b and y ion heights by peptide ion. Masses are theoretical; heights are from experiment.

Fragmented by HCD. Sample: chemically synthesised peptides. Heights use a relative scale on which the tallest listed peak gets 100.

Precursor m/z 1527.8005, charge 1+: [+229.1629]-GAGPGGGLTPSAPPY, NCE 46
mz = 182.081; i = 2; assignment = y1
mz = 279.134; i = 100; assignment = y2
mz = 287.192; i = 71; assignment = b1
mz = 358.229; i = 74; assignment = b2
mz = 376.187; i = 26; assignment = y3
mz = 415.250; i = 67; assignment = b3
mz = 512.303; i = 4; assignment = b4
mz = 569.324; i = 29; assignment = b5
mz = 626.346; i = 44; assignment = b6
mz = 683.367; i = 60; assignment = b7
mz = 796.451; i = 13; assignment = b8
mz = 897.499; i = 5; assignment = b9

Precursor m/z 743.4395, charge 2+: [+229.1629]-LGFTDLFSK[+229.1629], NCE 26
mz = 343.254; i = 49; assignment = b1
mz = 376.276; i = 36; assignment = y1
mz = 400.276; i = 13; assignment = b2
mz = 463.308; i = 19; assignment = y2
mz = 547.344; i = 21; assignment = b3
mz = 610.376; i = 26; assignment = y3
mz = 648.392; i = 12; assignment = b4
mz = 723.460; i = 83; assignment = y4
mz = 763.419; i = 100; assignment = b5
mz = 838.487; i = 19; assignment = y5
mz = 876.503; i = 18; assignment = b6
mz = 939.535; i = 27; assignment = y6
mz = 1023.571; i = 18; assignment = b7
mz = 1086.603; i = 10; assignment = y7
mz = 1110.603; i = 9; assignment = b8
mz = 1143.625; i = 50; assignment = y8

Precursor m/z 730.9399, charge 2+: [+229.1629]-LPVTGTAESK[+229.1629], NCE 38
mz = 343.254; i = 100; assignment = b1
mz = 376.276; i = 15; assignment = y1
mz = 440.307; i = 5; assignment = b2
mz = 463.308; i = 26; assignment = y2
mz = 539.375; i = 7; assignment = b3
mz = 559.816; i = 8; assignment = y9++
mz = 592.350; i = 12; assignment = y3
mz = 640.423; i = 6; assignment = b4
mz = 663.387; i = 12; assignment = y4
mz = 697.445; i = 2; assignment = b5
mz = 764.435; i = 6; assignment = y5
mz = 798.492; i = 2; assignment = b6
mz = 821.457; i = 18; assignment = y6
mz = 869.529; i = 2; assignment = b7
mz = 922.504; i = 25; assignment = y7
mz = 998.572; i = 4; assignment = b8
mz = 1021.573; i = 5; assignment = y8
mz = 1085.604; i = 2; assignment = b9
mz = 1118.625; i = 63; assignment = y9

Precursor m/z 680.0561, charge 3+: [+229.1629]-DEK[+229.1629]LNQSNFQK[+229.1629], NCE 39
mz = 345.197; i = 88; assignment = b1
mz = 376.276; i = 100; assignment = y1
mz = 416.252; i = 26; assignment = b3++
mz = 472.794; i = 25; assignment = b4++
mz = 474.240; i = 26; assignment = b2
mz = 504.334; i = 72; assignment = y2
mz = 529.816; i = 72; assignment = b5++
mz = 593.845; i = 70; assignment = b6++
mz = 637.361; i = 42; assignment = b7++
mz = 651.403; i = 53; assignment = y3
mz = 694.383; i = 86; assignment = b8++
mz = 765.446; i = 47; assignment = y4
mz = 767.917; i = 31; assignment = b9++
mz = 782.964; i = 9; assignment = y9++
mz = 831.498; i = 14; assignment = b3
mz = 831.946; i = 23; assignment = b10++
mz = 847.486; i = 32; assignment = y10++
mz = 852.478; i = 47; assignment = y5
mz = 944.582; i = 8; assignment = b4
mz = 980.536; i = 19; assignment = y6
mz = 1058.625; i = 14; assignment = b5
mz = 1094.579; i = 17; assignment = y7
mz = 1186.683; i = 8; assignment = b6
mz = 1207.663; i = 12; assignment = y8
mz = 1387.758; i = 7; assignment = b8

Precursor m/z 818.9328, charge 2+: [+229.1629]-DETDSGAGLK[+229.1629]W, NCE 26
mz = 345.197; i = 16; assignment = b1
mz = 474.240; i = 20; assignment = b2
mz = 562.355; i = 15; assignment = y2
mz = 575.287; i = 5; assignment = b3
mz = 675.439; i = 5; assignment = y3
mz = 690.314; i = 83; assignment = b4
mz = 716.888; i = 100; assignment = b10++
mz = 732.461; i = 15; assignment = y4
mz = 777.346; i = 13; assignment = b5
mz = 803.498; i = 7; assignment = y5
mz = 834.368; i = 8; assignment = b6
mz = 860.519; i = 15; assignment = y6
mz = 905.405; i = 15; assignment = b7
mz = 947.551; i = 79; assignment = y7
mz = 962.426; i = 10; assignment = b8
mz = 1062.578; i = 11; assignment = y8
mz = 1075.510; i = 16; assignment = b9
mz = 1163.626; i = 15; assignment = y9
mz = 1292.668; i = 18; assignment = y10

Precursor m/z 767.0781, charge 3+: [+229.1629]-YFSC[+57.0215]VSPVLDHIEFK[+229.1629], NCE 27
mz = 376.276; i = 14; assignment = y1
mz = 393.234; i = 8; assignment = b1
mz = 451.768; i = 54; assignment = y5++
mz = 509.282; i = 15; assignment = y6++
mz = 523.344; i = 33; assignment = y2
mz = 540.302; i = 5; assignment = b2
mz = 565.824; i = 17; assignment = y7++
mz = 627.334; i = 3; assignment = b3
mz = 652.387; i = 100; assignment = y3
mz = 663.885; i = 29; assignment = y9++
mz = 707.401; i = 9; assignment = y10++
mz = 765.471; i = 60; assignment = y4
mz = 767.882; i = 92; assignment = b11++
mz = 787.365; i = 7; assignment = b4
mz = 824.424; i = 62; assignment = b12++
mz = 880.466; i = 4; assignment = y13++
mz = 886.433; i = 14; assignment = b5
mz = 888.945; i = 32; assignment = b13++
mz = 902.530; i = 10; assignment = y5
mz = 954.000; i = 8; assignment = y14++
mz = 962.479; i = 7; assignment = b14++
mz = 973.465; i = 27; assignment = b6
mz = 1017.557; i = 15; assignment = y6
mz = 1130.641; i = 5; assignment = y7
mz = 1169.586; i = 11; assignment = b8
mz = 1282.670; i = 5; assignment = b9
mz = 1397.697; i = 18; assignment = b10

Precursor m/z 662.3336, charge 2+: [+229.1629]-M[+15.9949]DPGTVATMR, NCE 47
mz = 175.119; i = 51; assignment = y1
mz = 306.159; i = 11; assignment = y2
mz = 377.206; i = 2; assignment = b1
mz = 407.207; i = 5; assignment = y3
mz = 478.244; i = 6; assignment = y4
mz = 492.233; i = 6; assignment = b2
mz = 577.313; i = 11; assignment = y5
mz = 646.307; i = 2; assignment = b4
mz = 678.360; i = 2; assignment = y6
mz = 735.382; i = 5; assignment = y7
mz = 747.354; i = 4; assignment = b5
mz = 832.435; i = 100; assignment = y8
mz = 947.461; i = 2; assignment = y9

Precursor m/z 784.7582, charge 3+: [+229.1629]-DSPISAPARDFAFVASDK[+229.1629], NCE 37
mz = 345.197; i = 64; assignment = b1
mz = 376.276; i = 100; assignment = y1
mz = 432.229; i = 39; assignment = b2
mz = 491.303; i = 13; assignment = y2
mz = 529.282; i = 2; assignment = b3
mz = 562.817; i = 10; assignment = b9++
mz = 578.335; i = 26; assignment = y3
mz = 620.330; i = 26; assignment = b10++
mz = 642.366; i = 17; assignment = b4
mz = 649.372; i = 42; assignment = y4
mz = 693.864; i = 3; assignment = b11++
mz = 728.393; i = 2; assignment = y11++
mz = 729.398; i = 27; assignment = b5
mz = 748.440; i = 20; assignment = y5
mz = 776.920; i = 9; assignment = y12++
mz = 800.435; i = 40; assignment = b6
mz = 802.917; i = 18; assignment = b13++
mz = 812.438; i = 6; assignment = y13++
mz = 852.451; i = 11; assignment = b14++
mz = 855.954; i = 9; assignment = y14++
mz = 887.970; i = 7; assignment = b15++
mz = 895.509; i = 14; assignment = y6
mz = 912.496; i = 3; assignment = y15++
mz = 931.486; i = 4; assignment = b16++
mz = 961.023; i = 18; assignment = y16++
mz = 966.546; i = 6; assignment = y7
mz = 968.525; i = 4; assignment = b8
mz = 988.999; i = 23; assignment = b17++
mz = 1004.539; i = 24; assignment = y17++
mz = 1113.614; i = 8; assignment = y8
mz = 1228.641; i = 4; assignment = y9
mz = 1239.653; i = 2; assignment = b10

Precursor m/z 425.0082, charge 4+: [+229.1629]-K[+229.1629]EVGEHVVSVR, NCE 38
mz = 175.119; i = 19; assignment = y1
mz = 274.187; i = 2; assignment = y2
mz = 348.711; i = 3; assignment = y6++
mz = 358.739; i = 11; assignment = b2++
mz = 361.219; i = 22; assignment = y3
mz = 380.226; i = 13; assignment = b6+++
mz = 408.273; i = 8; assignment = b3++
mz = 436.784; i = 23; assignment = b4++
mz = 460.288; i = 59; assignment = y4
mz = 491.277; i = 2; assignment = y9++
mz = 501.305; i = 100; assignment = b5++
mz = 559.356; i = 23; assignment = y5
mz = 569.835; i = 18; assignment = b6++
mz = 587.428; i = 1; assignment = b1
mz = 696.415; i = 2; assignment = y6
mz = 716.471; i = 1; assignment = b2
mz = 872.561; i = 1; assignment = b4
mz = 1001.603; i = 4; assignment = b5

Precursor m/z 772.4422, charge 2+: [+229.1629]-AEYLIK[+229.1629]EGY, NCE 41
mz = 182.081; i = 1; assignment = y1
mz = 301.207; i = 29; assignment = b1
mz = 430.250; i = 86; assignment = b2
mz = 588.873; i = 10; assignment = b6++
mz = 593.313; i = 98; assignment = b3
mz = 653.395; i = 7; assignment = b7++
mz = 681.905; i = 2; assignment = b8++
mz = 706.397; i = 100; assignment = b4
mz = 725.403; i = 40; assignment = y4
mz = 819.481; i = 38; assignment = b5
mz = 838.487; i = 22; assignment = y5
mz = 951.571; i = 13; assignment = y6
mz = 1114.635; i = 6; assignment = y7
mz = 1243.677; i = 4; assignment = y8

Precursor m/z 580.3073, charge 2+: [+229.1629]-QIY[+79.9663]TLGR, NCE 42
mz = 175.119; i = 100; assignment = y1
mz = 232.140; i = 60; assignment = y2
mz = 345.224; i = 21; assignment = y3
mz = 358.229; i = 98; assignment = b1
mz = 446.272; i = 15; assignment = y4
mz = 471.313; i = 80; assignment = b2
mz = 689.302; i = 12; assignment = y5
mz = 714.343; i = 36; assignment = b3
mz = 802.386; i = 19; assignment = y6
mz = 815.390; i = 29; assignment = b4
mz = 928.474; i = 6; assignment = b5

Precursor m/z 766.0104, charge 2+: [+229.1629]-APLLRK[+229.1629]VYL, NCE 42
mz = 301.207; i = 100; assignment = b1
mz = 398.260; i = 8; assignment = b2
mz = 511.344; i = 23; assignment = b3
mz = 569.397; i = 7; assignment = b6++
mz = 615.910; i = 20; assignment = y8++
mz = 618.931; i = 14; assignment = b7++
mz = 624.428; i = 17; assignment = b4
mz = 700.463; i = 11; assignment = b8++
mz = 751.492; i = 20; assignment = y4
mz = 780.529; i = 14; assignment = b5
mz = 907.593; i = 6; assignment = y5
mz = 1230.814; i = 44; assignment = y8

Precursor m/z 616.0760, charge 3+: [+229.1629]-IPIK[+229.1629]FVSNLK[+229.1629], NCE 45
mz = 343.254; i = 100; assignment = b1
mz = 376.276; i = 57; assignment = y1
mz = 440.307; i = 10; assignment = b2
mz = 455.828; i = 15; assignment = b4++
mz = 489.360; i = 31; assignment = y2
mz = 529.362; i = 10; assignment = b5++
mz = 553.391; i = 10; assignment = b3
mz = 578.897; i = 5; assignment = b6++
mz = 603.403; i = 21; assignment = y3
mz = 622.413; i = 2; assignment = b7++
mz = 647.418; i = 17; assignment = y7++
mz = 679.434; i = 6; assignment = b8++
mz = 690.435; i = 63; assignment = y4
mz = 703.960; i = 6; assignment = y8++
mz = 752.487; i = 41; assignment = y9++
mz = 789.503; i = 28; assignment = y5
mz = 910.649; i = 2; assignment = b4
mz = 936.572; i = 30; assignment = y6
mz = 1057.717; i = 2; assignment = b5
mz = 1293.829; i = 3; assignment = y7
mz = 1406.914; i = 1; assignment = y8
mz = 1503.966; i = 1; assignment = y9